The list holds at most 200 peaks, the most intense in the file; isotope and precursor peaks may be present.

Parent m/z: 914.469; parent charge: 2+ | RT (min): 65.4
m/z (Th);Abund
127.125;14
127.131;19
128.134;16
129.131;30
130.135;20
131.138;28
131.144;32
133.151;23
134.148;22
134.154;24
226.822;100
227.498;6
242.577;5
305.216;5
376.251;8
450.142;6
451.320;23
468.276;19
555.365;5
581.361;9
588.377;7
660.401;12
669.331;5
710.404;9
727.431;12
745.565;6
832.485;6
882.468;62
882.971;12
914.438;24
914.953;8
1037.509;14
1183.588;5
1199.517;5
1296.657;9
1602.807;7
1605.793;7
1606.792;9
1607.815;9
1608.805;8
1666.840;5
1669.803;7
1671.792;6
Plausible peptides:
1. (tmtpro)-YLEM(ox)EDFEK(tmtpro): near certain, 99%
Backbone bonds with an ion: 5 of 8 | Protein: ATP-dependent zinc metalloprotease FtsH 1 (ftsH1, Q6MLS7) | Observed mass: 1826.923 Da | Stretches of unproven order: M4-D6, F7-E8
Fragment annotation:
451.320,y1
727.431,y3
468.276,b1
581.361,b2
710.404,b3
1296.657,y8-CH4SO
1037.509,b6-CH4SO
882.468,p-CH4SO²⁺
305.216,tag ion
127.125,tag reporter
127.131,tag reporter
128.134,tag reporter
129.131,tag reporter
130.135,tag reporter
131.138,tag reporter
131.144,tag reporter
133.151,tag reporter
134.148,tag reporter
134.154,tag reporter
882.971,p-CH4SO²⁺ iso1

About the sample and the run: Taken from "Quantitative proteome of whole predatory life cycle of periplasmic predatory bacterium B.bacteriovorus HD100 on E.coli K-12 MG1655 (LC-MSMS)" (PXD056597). Sample source (organism): Bdellovibrio bacteriovorus HD100. Conditions of this sample: strain: HD100 and K-12 MG1655; material: cell pellet; genotype: wild type; medium: Ca/HEPES buffer. Digestion: trypsin. Instrument of acquisition: Orbitrap Fusion Lumos.